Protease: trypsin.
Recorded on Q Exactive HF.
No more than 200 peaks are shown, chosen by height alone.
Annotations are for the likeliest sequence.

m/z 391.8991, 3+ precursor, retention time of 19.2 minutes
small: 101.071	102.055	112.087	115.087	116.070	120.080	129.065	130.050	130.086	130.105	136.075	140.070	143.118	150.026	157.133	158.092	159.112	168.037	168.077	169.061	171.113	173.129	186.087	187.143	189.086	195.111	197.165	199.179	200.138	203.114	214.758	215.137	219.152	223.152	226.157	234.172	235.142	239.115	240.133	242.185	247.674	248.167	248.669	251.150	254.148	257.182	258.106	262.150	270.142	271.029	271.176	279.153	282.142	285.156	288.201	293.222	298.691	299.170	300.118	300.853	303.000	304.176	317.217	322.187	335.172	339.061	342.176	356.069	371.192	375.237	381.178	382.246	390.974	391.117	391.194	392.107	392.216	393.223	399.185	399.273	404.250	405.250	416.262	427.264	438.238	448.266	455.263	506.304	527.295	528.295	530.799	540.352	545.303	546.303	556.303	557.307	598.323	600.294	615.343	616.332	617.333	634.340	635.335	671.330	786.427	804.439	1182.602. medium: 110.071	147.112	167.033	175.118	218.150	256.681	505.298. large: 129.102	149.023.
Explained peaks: y1 +K (147.112) | y2 +A (218.150) | y3 +V (317.217) | y3 2+ (159.112) | y4 +S (404.250) | y5 +T (505.298) | y6 +E (634.340) | y8 +GI (804.439) | y10 2+ +KQ (530.799) | b2 +LK (242.185) | b4 +QG (427.264) | b5 +I (540.352) | y1-H2O (129.102) | y1-NH3 (130.086) | y2-H2O (200.138) | y6-H2O (616.332) | y8-H2O (786.427) | immonium Q (101.071) | immonium E (102.055) | y1-H2O isotope (130.105) | y2 isotope (219.152) | y4 isotope (405.250) | y6-H2O isotope (617.333)
Shortlist:
  LKQGIETSVAK | secure
Formula: C51H92N14O17; Theoretical neutral mass: 1172.6765 Da; Precursor error: -0.9 ppm; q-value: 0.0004
Likely also present: HLAALAGQHMK (3+, m/z 392.88): b2 (251.150) | b3 (322.187) | b4 (393.223) | b5 (506.304) | y5 (600.294) | y6 (671.330)